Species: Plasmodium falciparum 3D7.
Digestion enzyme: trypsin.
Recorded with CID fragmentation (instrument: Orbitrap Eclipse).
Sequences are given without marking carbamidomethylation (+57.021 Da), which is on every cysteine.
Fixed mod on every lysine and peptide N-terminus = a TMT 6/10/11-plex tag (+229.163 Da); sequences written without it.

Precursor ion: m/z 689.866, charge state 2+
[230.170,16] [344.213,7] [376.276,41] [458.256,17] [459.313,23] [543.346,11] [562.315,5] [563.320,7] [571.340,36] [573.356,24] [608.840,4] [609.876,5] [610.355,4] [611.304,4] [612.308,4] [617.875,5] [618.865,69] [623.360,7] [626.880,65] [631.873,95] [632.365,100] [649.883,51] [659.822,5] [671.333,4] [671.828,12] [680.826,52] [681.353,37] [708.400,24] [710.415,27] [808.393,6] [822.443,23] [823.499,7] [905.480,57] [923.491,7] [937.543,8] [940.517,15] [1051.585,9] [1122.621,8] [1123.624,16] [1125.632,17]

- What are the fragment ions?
  b(6)-98: 905.480
y(1): 376.276
p-17^2+: 681.353
b(3): 571.340
y(4)-98: 710.415
b(4): 708.400
y(3)-98: 573.356
y(2)-98: 459.313
b(5): 822.443
b(2): 458.256
tag ion: 230.170
a(3): 543.346
y(6)-98: 937.543
y(5)-98: 823.499
b(1): 344.213
y(4): 808.393
y(3): 671.333

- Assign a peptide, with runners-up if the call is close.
  - NNIHNT(ph)K (very high, 99%)

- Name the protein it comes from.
  Uncharacterized protein (PF3D7_0308300, O77324), residues 229 to 235.

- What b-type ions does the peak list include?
  b1, b2, b3, b4 and b5.